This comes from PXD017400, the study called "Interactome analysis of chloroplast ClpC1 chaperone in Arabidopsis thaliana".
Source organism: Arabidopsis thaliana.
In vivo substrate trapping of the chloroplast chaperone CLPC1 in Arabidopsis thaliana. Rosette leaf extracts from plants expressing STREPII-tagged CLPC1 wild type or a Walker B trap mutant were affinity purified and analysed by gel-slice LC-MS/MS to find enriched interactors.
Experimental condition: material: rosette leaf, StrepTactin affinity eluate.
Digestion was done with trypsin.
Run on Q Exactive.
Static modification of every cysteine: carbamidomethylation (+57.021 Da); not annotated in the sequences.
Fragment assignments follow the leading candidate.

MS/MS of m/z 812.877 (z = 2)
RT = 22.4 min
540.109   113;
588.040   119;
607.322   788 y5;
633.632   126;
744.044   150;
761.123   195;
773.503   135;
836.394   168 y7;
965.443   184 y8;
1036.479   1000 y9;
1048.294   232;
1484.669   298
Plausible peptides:
  SAETSIAENDPAYTR, probable, 90%
Modifications: none
Molecular formula: C67H105N19O28
Monoisotopic mass: 1623.7376 Da
Share of listed intensity explained: 61%
Cleavages seen: 4 of 14
Measured neutral mass: 1623.739 Da
Residues whose order the peaks leave open: S1-I6, N9-D10, P11-R15